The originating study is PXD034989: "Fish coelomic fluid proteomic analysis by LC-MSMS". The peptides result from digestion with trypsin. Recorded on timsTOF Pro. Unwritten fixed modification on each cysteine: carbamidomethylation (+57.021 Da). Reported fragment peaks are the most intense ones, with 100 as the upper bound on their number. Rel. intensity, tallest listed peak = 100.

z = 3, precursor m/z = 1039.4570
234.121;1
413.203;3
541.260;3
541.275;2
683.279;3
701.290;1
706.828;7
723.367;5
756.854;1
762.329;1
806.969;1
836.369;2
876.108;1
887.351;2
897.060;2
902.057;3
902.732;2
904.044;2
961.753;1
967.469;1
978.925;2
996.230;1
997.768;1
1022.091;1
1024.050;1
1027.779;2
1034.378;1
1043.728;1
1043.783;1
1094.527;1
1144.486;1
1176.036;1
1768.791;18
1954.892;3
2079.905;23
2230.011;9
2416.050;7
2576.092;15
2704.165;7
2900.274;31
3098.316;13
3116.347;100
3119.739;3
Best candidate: ESPVQCGEFQWPCVSNTQCVPQHWR 90%
PTMs: only the fixed ones
Molecular formula: C134H194N40O41S3
Monoisotopic mass: 3115.3487 Da
Error: +0.1 ppm
Protein match: Low-density lipoprotein receptor-related protein 2-like isoform X2 (LOC113072713, A0A6P6MYQ4)
Protein positions: 382-406
Neutral mass: 3115.349 Da
Assigned peaks:
* 723.37 = y5+
* 706.83 = y11++
* 836.37 = y13++
* 1768.79 = y14+
* 1954.89 = y15+
* 2230.01 = y17+
* 2416.05 = y19+
* 2576.09 = y20+
* 2704.17 = y21+
* 2900.27 = y23+
* 413.20 = b4+
* 541.26 = b5+
* 701.29 = b6+
* 887.35 = b8+
* 683.28 = b6-H2O+
* 1144.49 = b10-H2O+
* 3116.35 = precursor+